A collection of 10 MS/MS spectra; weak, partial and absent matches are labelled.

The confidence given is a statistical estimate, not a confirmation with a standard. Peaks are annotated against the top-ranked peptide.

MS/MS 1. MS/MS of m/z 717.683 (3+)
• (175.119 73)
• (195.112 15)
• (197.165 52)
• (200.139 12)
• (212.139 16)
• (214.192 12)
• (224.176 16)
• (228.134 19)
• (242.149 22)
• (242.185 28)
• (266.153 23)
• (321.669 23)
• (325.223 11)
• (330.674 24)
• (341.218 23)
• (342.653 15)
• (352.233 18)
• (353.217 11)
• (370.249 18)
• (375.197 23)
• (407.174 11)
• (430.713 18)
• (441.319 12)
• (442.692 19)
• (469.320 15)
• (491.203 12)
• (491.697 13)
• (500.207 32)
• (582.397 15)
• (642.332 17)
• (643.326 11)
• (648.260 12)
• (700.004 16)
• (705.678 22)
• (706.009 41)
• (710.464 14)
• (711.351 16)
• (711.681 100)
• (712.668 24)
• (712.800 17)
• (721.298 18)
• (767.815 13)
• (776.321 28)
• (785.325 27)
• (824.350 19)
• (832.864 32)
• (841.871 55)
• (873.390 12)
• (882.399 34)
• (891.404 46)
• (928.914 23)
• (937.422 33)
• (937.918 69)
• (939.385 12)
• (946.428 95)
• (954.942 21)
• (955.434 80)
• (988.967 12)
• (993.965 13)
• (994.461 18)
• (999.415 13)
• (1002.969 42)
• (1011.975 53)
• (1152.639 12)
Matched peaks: precursor-H2O+++ at 711.681 | y16-H2O++ at 946.428 | y16++ at 955.434 | y1+ at 175.119 | y14++ at 841.871 | y17++ at 1011.975 | y15++ at 891.404 | y17-H2O++ at 1002.969 | y15-H2O++ at 882.399 | y14-H2O++ at 832.864 | y8++ at 500.207 | b2+ at 242.185 | y13-H2O++ at 776.321 | y13++ at 785.325 | y5++ at 330.674 | y5-H2O++ at 321.669 | y3+ at 375.197 | IQV internal at 341.218 | y4++ at 266.153 | IQ internal at 242.149 | QV internal at 228.134 | y7++ at 442.692 | b3+ at 370.249 | b3-H2O+ at 352.233 | y12++ at 721.298 | y5-H2O+ at 642.332 | b2-H2O+ at 224.176 | b5+ at 582.397 | b4+ at 469.320 | b6+ at 710.464 | y8+ at 999.415 | y8-NH3++ at 491.697 | y11-H2O++ at 648.260 | b10+ at 1152.639 | y8-H2O++ at 491.203 | a4+ at 441.319 | QV-CO internal at 200.139 | b17++ at 988.967 | a2+ at 214.192 | y6++ at 407.174 | b3-NH3+ at 353.217
Candidate sequences:
- KIQVLQQQADDAEERAER with an aluminium ion in place of three protons (+23.958 Da); the site is not settled (prob. 90%)

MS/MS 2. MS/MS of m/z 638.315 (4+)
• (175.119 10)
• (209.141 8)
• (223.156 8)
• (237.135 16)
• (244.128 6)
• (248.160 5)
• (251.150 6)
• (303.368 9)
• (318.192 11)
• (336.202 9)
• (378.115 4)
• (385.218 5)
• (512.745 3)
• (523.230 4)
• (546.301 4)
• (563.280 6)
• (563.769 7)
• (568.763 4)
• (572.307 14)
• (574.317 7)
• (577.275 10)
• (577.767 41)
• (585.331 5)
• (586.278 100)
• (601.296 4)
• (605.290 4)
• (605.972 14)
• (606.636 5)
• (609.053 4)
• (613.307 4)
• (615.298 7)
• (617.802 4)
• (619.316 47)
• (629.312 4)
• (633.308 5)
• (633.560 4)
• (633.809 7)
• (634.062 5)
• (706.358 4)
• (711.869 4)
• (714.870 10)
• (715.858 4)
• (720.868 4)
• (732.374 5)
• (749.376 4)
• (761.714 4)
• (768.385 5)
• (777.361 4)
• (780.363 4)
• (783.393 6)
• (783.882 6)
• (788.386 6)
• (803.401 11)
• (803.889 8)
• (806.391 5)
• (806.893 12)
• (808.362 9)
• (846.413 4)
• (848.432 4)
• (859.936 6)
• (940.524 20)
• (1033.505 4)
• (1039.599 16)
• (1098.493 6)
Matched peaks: b16++ M+1 at 806.893 | y15++ at 803.401 | y1+ at 175.119 | y7+ at 808.362 | b12++ at 615.298 | precursor-NH3++++ M+2 at 633.809 | precursor-NH3++++ M+3 at 634.062 | b16++ at 806.391 | precursor-NH3++++ at 633.308 | y4+ at 523.230 | precursor-NH3++++ M+1 at 633.560
Candidate sequences:
- DGGERRPSSTSVPLGDKGLDTSC[Carbamidomethyl]R picked at isotope +3 (prob. 80%)
- something unlisted (prob. 20%)

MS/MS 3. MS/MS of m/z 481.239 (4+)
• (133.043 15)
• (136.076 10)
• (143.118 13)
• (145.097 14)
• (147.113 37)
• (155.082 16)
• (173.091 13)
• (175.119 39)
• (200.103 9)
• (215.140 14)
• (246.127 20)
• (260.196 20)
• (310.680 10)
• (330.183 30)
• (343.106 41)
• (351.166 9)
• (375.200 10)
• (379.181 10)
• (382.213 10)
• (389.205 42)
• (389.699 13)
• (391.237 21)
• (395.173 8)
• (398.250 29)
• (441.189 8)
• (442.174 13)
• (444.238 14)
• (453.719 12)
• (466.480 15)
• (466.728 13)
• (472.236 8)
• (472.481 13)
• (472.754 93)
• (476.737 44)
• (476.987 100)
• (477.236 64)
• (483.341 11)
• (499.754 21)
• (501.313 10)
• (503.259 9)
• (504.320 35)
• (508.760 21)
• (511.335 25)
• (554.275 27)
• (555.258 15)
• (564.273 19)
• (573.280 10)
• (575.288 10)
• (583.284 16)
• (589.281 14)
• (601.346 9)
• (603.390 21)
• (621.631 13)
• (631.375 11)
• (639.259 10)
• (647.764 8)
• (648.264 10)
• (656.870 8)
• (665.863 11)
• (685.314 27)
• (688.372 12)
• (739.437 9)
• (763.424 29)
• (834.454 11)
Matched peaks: precursor-NH3++++ at 476.987 | precursor-NH3++++ M+1 at 477.236 | precursor-H2O++++ at 476.737 | y1+ at 175.119 | y5++ at 330.183 | b3+ at 398.250 | b4+ at 511.335 | y8++ at 508.760 | y8-H2O++ at 499.754 | y9-H2O++ at 564.273 | b14+++ at 583.284 | y7++ at 444.238 | y14+++ at 589.281 | b7++ at 453.719 | a4+ at 483.341 | y10-NH3++ at 648.264 | y9++ at 573.280 | y6-NH3++ at 379.181 | y4+ at 503.259 | y10-H2O++ at 647.764
Candidate sequences:
- RIQLVEEELDRAQER, carrying a calcium ion in place of two protons (+37.947 Da) at an undetermined site (prob. 90%)

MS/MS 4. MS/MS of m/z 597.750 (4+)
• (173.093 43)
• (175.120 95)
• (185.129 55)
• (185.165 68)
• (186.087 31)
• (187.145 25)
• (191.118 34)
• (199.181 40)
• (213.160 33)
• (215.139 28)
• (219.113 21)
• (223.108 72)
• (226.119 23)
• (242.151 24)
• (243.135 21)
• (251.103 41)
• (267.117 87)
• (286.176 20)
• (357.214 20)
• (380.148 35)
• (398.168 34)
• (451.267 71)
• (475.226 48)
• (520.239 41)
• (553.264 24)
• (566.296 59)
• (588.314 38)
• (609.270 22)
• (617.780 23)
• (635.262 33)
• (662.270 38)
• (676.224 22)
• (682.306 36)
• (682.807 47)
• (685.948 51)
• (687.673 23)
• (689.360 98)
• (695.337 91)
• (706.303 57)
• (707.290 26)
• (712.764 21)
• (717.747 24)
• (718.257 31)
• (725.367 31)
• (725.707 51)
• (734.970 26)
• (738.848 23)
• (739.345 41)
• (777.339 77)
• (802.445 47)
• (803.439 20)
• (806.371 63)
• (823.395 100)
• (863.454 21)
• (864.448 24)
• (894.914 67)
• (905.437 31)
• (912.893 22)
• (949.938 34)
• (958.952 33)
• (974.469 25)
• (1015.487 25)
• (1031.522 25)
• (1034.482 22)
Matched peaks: y6+ at 823.395 | y1+ at 175.120 | y5+ at 695.337 | y3+ at 451.267 | y6-NH3+ at 806.371 | y4+ at 566.296 | b2+ at 186.087 | y15++ at 912.893
Candidate sequences:
- NAFAC[Carbamidomethyl]FDEEATGTIQEDYLR + a calcium ion in place of two protons (+37.947 Da) (site open) (prob. 40%)
- something unlisted (prob. 60%)

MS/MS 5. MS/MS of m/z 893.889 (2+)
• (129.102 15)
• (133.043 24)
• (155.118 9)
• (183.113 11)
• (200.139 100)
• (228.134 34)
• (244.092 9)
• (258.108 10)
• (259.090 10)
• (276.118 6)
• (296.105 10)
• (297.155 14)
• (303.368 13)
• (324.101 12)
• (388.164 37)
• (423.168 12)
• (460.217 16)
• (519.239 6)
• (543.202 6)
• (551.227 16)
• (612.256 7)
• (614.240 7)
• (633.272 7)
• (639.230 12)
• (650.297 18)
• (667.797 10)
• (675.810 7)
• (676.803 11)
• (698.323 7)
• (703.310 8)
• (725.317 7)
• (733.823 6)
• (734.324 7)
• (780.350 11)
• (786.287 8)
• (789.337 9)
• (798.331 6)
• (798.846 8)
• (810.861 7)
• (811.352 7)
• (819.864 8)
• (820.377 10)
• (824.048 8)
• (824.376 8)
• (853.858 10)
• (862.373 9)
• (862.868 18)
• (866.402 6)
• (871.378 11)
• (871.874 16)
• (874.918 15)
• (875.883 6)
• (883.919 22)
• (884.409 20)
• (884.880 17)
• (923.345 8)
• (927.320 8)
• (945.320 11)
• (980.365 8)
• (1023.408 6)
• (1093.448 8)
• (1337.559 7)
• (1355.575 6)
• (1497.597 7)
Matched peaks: a2+ at 200.139 | b3+ at 388.164 | b2+ at 228.134 | imm. C(cam) at 133.043 | b5+ at 650.297 | precursor-H2O++ at 884.880 | b4+ at 551.227 | C[Carbamidomethyl]YV internal at 423.168 | y2-NH3+ at 259.090 | y2-H2O+ at 258.108 | y7+ at 786.287 | y8+ at 923.345 | b5-NH3+ at 633.272 | b14-H2O++ at 811.352 | y4+ at 519.239 | y2+ at 276.118
Candidate sequences:
- NIC[Carbamidomethyl]YVITHGDAKDQE + an aluminium ion in place of three protons (+23.958 Da) (site open) (prob. 90%)
Taxon: Homo sapiens

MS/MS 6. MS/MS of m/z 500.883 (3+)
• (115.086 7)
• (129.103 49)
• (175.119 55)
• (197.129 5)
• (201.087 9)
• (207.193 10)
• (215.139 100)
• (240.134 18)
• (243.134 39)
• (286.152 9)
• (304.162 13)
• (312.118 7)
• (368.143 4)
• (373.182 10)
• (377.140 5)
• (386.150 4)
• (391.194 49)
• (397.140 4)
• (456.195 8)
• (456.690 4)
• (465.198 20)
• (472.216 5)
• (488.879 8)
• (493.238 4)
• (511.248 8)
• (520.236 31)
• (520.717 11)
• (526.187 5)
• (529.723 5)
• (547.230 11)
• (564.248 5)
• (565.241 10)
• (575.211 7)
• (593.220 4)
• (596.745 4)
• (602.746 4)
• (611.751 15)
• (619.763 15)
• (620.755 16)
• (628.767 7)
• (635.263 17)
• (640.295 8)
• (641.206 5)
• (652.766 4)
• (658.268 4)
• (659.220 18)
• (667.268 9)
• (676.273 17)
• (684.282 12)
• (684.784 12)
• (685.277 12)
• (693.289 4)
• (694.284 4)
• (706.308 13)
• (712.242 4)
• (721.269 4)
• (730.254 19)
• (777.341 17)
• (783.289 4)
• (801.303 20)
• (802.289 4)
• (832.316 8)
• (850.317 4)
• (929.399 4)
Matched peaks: a2+ at 215.139 | y1+ at 175.119 | y3+ at 391.194 | b2+ at 243.134 | y4+ at 520.236 | y7+ at 801.303 | y8++ at 465.198 | y6+ at 730.254 | y5+ at 659.220 | y11-H2O++ at 620.755 | y2+ at 304.162 | y12-H2O++ at 685.277 | y9-H2O++ at 520.717 | y10++ at 565.241 | y3-H2O+ at 373.182 | EA internal at 201.087 | y2-H2O+ at 286.152 | y8-H2O++ at 456.195 | y5-H2O+ at 641.206 | y9++ at 529.723 | y6-H2O+ at 712.242 | y8-NH3++ at 456.690 | y8+ at 929.399 | y7-H2O+ at 783.289 | y12++ at 694.284
Candidate sequences:
- LEEAEKAADESER, carrying an aluminium ion in place of three protons (+23.958 Da) at an undetermined site (prob. 90%)

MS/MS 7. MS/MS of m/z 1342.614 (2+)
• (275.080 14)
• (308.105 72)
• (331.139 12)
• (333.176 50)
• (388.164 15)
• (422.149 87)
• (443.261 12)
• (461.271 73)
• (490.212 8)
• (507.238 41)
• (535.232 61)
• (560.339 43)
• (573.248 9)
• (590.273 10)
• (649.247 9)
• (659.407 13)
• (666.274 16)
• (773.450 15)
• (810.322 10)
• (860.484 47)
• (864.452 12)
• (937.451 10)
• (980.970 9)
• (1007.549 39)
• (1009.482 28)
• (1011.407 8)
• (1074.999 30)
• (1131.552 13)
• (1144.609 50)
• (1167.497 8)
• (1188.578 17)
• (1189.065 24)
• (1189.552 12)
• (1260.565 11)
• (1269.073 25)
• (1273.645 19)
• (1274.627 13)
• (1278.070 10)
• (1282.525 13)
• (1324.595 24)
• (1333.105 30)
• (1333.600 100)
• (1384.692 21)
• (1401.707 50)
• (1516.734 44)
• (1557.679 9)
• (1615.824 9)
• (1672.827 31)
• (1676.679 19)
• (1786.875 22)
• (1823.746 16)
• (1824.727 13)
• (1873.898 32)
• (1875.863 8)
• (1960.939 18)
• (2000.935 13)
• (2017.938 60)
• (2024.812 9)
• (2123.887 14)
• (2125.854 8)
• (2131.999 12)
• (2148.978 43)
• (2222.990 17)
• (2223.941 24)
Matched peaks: precursor-NH3++ at 1333.600 | b3+ at 422.149 | y4+ at 461.271 | b2+ at 308.105 | b4+ at 535.232 | y19+ at 2017.938 | y3+ at 333.176 | y12+ at 1401.707 | y10+ at 1144.609 | y8+ at 860.484 | y13+ at 1516.734 | y20+ at 2148.978 | y5+ at 560.339 | a4+ at 507.238 | y9+ at 1007.549 | y17+ at 1873.898 | y15+ at 1672.827 | precursor-H2O++ at 1333.105 | y20++ at 1074.999 | y19++ at 1009.482 | b23++ at 1269.073 | y16+ at 1786.875 | y12-NH3+ at 1384.692 | y11+ at 1273.645 | b15+ at 1676.679 | y18+ at 1960.939 | b16+ at 1823.746 | b5+ at 666.274 | y7+ at 773.450 | C[Carbamidomethyl]NI internal at 388.164 | b19+ at 2123.887 | C[Carbamidomethyl]N internal at 275.080 | y6+ at 659.407 | y19-NH3+ at 2000.935 | y21++ at 1131.552 | b12+ at 1282.525 | y4-H2O+ at 443.261 | b7+ at 810.322 | y17++ at 937.451 | y18++ at 980.970 | b18+ at 2024.812 | b5-NH3+ at 649.247 | b11+ at 1167.497 | b9+ at 1011.407
Candidate sequences:
- FC[Carbamidomethyl]NIMGSSNGVDQEHFSNVVKGEK picked at isotope +1 (prob. 99%)
Theoretical neutral mass: 2682.2166 Da | Intensity explained: 84% | Taxon: Homo sapiens

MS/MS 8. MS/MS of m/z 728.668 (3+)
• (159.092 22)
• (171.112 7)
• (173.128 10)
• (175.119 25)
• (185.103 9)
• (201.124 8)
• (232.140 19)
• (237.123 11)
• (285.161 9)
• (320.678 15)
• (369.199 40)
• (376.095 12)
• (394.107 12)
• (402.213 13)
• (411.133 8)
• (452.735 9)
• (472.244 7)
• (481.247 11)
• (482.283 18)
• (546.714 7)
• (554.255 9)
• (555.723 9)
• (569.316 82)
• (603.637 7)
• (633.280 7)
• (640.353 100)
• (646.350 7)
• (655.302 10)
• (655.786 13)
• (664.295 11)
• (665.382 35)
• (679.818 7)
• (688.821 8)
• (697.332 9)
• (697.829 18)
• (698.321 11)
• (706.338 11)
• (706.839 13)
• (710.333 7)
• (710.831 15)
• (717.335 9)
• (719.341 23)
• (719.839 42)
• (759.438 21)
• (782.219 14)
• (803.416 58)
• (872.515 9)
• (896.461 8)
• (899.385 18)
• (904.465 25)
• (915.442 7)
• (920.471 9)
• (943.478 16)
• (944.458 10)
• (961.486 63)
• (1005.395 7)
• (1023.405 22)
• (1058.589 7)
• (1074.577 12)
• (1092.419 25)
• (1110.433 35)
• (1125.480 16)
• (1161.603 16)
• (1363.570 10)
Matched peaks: y6+ at 640.353 | y5+ at 569.316 | y9+ at 961.486 | y7+ at 803.416 | y3+ at 369.199 | b9+ at 1110.433 | y8+ at 904.465 | y1+ at 175.119 | b9-H2O+ at 1092.419 | b8+ at 1023.405 | y2+ at 232.140 | y4+ at 482.283 | y11+ at 1161.603 | y9-H2O+ at 943.478 | y6++ at 320.678 | b6+ at 782.219 | y7++ at 402.213 | b3+ at 394.107 | y10+ at 1074.577 | b3-H2O+ at 376.095 | y9++ at 481.247 | b12-H2O+ at 1363.570 | y9-NH3+ at 944.458 | LS-CO internal at 173.128 | y5++ at 285.161 | y8++ at 452.735 | b9++ at 555.723 | y3++ at 185.103 | LS internal at 201.124 | SYC[Carbamidomethyl] internal at 411.133 | LG internal at 171.112 | b9-H2O++ at 546.714 | b8-H2O+ at 1005.395 | y9-H2O++ at 472.244
Candidate sequences:
- C[Pyro-carbamidomethyl]SYC[Carbamidomethyl]NNKLSLGTYASLHGR (prob. 70%)
- something unlisted (prob. 30%)

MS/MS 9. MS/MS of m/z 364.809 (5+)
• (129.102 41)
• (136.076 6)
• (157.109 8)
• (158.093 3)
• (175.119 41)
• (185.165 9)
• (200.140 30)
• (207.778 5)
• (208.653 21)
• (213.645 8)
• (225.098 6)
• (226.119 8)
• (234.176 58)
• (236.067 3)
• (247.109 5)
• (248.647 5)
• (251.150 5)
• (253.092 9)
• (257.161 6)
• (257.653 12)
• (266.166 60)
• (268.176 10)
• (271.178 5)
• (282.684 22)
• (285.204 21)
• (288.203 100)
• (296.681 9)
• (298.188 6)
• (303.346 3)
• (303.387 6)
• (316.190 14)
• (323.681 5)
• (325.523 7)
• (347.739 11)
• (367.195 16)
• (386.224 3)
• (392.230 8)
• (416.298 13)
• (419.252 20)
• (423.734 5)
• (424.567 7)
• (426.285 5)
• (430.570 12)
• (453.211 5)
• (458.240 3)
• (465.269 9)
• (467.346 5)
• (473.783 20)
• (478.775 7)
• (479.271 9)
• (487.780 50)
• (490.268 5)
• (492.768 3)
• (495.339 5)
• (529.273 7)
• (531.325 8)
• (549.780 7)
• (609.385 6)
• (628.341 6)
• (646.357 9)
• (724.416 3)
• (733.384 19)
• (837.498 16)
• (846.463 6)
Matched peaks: -
Candidate sequences: no confident match

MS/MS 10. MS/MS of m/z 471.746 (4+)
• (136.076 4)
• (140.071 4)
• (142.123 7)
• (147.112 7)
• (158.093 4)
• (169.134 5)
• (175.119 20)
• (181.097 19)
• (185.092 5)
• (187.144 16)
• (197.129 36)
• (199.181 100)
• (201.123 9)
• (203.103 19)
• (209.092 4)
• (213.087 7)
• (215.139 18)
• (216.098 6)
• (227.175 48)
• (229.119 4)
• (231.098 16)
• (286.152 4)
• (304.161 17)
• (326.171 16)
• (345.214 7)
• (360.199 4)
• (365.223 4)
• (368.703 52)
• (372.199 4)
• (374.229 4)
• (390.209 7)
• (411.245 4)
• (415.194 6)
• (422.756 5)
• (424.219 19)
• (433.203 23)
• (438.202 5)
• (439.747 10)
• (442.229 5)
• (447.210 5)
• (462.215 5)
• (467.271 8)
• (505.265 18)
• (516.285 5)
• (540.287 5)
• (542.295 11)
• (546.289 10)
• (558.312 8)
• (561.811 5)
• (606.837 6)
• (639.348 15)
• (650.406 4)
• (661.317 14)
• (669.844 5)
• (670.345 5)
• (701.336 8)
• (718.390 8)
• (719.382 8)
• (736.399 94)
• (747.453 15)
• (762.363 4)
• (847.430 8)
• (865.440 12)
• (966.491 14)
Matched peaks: y3+ at 433.203 | y1+ at 175.119 | b8++ at 505.265 | y2+ at 304.161 | y5+ at 661.317 | y4+ at 546.289 | b7++ at 439.747 | y3-H2O+ at 415.194 | b9++ at 561.811 | b11++ M+1 at 670.345 | b11++ at 669.844 | y2-H2O+ at 286.152 | y6+ at 762.363 | y1-NH3+ at 158.093
Candidate sequences:
- [Carbamidomethyl]-LKNKHEAMITDLEER (prob. 35%)
- LK[Carbamidomethyl]NKHEAMITDLEER (prob. 10%)
- LKNK[Carbamidomethyl]HEAMITDLEER (prob. 10%)
- LKNKH[Carbamidomethyl]EAMITDLEER (prob. 10%)
- something unlisted (prob. 35%)
Localization is not certain.

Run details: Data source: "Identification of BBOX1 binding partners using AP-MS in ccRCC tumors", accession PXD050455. Sampled organism(s): Homo sapiens. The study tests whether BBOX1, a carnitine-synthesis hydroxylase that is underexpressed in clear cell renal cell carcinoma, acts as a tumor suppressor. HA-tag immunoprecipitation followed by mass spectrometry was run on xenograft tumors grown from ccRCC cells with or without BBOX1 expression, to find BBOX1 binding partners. Tumor lysates were ultracentrifuged and about 60 mg protein was immunoprecipitated with HA-agarose. Eluates in 8M urea were TCA-precipitated, reduced, alkylated, trypsin-digested and C18-desalted. Technical duplicates were run on Easy nLC 1200 with Q Exactive HF. Sample conditions: material: cell-derived xenograft tumor; extract: HA-agarose immunoprecipitate, tryptic digest. Digestion enzyme: trypsin. Setup: Q Exactive HF, HCD.